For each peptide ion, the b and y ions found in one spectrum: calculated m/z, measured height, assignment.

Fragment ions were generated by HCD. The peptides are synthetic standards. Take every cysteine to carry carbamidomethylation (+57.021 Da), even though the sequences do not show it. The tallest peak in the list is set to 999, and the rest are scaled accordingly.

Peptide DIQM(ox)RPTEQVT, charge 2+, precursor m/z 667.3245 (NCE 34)
120.066, 940 <y_1>;
219.134, 940 <y_2>;
229.118, 999 <b_2>;
347.193, 118 <y_3>;
357.177, 588 <b_3>;
429.711, 59 <b_7²⁺>;
476.235, 118 <y_4>;
494.232, 470 <b_8²⁺>;
504.212, 118 <b_4>;
558.261, 529 <b_9²⁺>;
607.795, 176 <b_10²⁺>;
660.313, 529 <b_5>;
674.336, 59 <y_6>;
830.437, 294 <y_7>;
858.414, 294 <b_7>;
977.472, 176 <y_8>;
987.456, 940 <b_8>;
1105.531, 118 <y_9>;
1115.515, 940 <b_9>

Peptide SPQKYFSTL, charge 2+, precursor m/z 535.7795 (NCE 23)
132.102, 480 <y_1>;
185.092, 320 <b_2>;
233.150, 599 <y_2>;
313.151, 60 <b_3>;
320.182, 170 <y_3>;
441.246, 130 <b_4>;
443.737, 220 <y_7²⁺>;
467.250, 40 <y_4>;
470.232, 390 <b_8²⁺>;
492.263, 999 <y_8²⁺>;
604.309, 160 <b_5>;
630.313, 80 <y_5>;
751.377, 500 <b_6>;
758.408, 370 <y_6>;
838.409, 559 <b_7>;
886.467, 480 <y_7>;
939.457, 549 <b_8>

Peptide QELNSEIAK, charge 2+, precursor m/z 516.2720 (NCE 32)
147.113, 549 <y_1>;
218.150, 689 <y_2>;
258.108, 240 <b_2>;
331.234, 310 <y_3>;
371.193, 60 <b_3>;
387.721, 90 <y_7²⁺>;
460.277, 160 <y_4>;
547.309, 659 <y_5>;
661.352, 999 <y_6>;
701.310, 20 <b_6>;
774.436, 829 <y_7>;
885.431, 70 <b_8>;
903.478, 200 <y_8>

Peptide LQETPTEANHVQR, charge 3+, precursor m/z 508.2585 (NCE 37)
175.119, 230 <y_1>;
242.150, 370 <b_2>;
270.156, 80 <y_4²⁺>;
303.178, 240 <y_2>;
327.178, 40 <y_5²⁺>;
362.696, 70 <y_6²⁺>;
371.193, 80 <b_3>;
402.246, 320 <y_3>;
427.217, 130 <y_7²⁺>;
477.741, 360 <y_8²⁺>;
526.268, 999 <y_9²⁺>;
539.305, 320 <y_4>;
576.791, 150 <y_10²⁺>;
653.348, 370 <y_5>;
705.342, 10 <y_12²⁺>;
724.385, 529 <y_6>;
853.427, 410 <y_7>;
954.475, 430 <y_8>;
1051.528, 450 <y_9>;
1152.576, 40 <y_10>

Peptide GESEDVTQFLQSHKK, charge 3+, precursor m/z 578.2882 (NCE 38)
147.113, 206 <y_1>;
187.071, 999 <b_2>;
274.103, 111 <b_3>;
275.208, 301 <y_2>;
370.724, 32 <y_6²⁺>;
412.267, 349 <y_3>;
499.299, 571 <y_4>;
508.288, 63 <y_8²⁺>;
558.812, 365 <y_9²⁺>;
608.346, 111 <y_10²⁺>;
627.357, 349 <y_5>;
665.859, 174 <y_11²⁺>;
730.381, 32 <y_12²⁺>;
740.441, 555 <y_6>;
773.897, 111 <y_13²⁺>;
887.510, 745 <y_7>;
1015.568, 222 <y_8>;
1116.616, 460 <y_9>;
1215.684, 48 <y_10>;
1330.711, 63 <y_11>

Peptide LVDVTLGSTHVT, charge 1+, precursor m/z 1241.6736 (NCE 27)
328.187, 30 <b_3>;
356.193, 150 <y_3>;
427.255, 20 <b_4>;
457.241, 100 <y_4>;
528.303, 50 <b_5>;
544.273, 90 <y_5>;
601.294, 270 <y_6>;
641.387, 30 <b_6>;
698.408, 50 <b_7>;
714.378, 170 <y_7>;
785.440, 40 <b_8>;
815.426, 140 <y_8>;
886.488, 50 <b_9>;
914.494, 170 <y_9>;
1023.547, 549 <b_10>;
1029.521, 80 <y_10>;
1122.615, 999 <b_11>

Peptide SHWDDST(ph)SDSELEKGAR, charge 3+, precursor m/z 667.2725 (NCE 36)
175.119, 190 <y_1>;
225.098, 999 <b_2>;
303.178, 350 <y_3>;
411.178, 140 <b_3>;
431.272, 450 <y_4>;
445.241, 140 <y_8²⁺>;
502.754, 60 <y_9²⁺>;
560.315, 390 <y_5>;
641.231, 150 <b_5>;
673.399, 380 <y_6>;
802.442, 190 <y_7>;
889.474, 300 <y_8>;
1004.501, 130 <y_9>;
1091.533, 110 <y_10>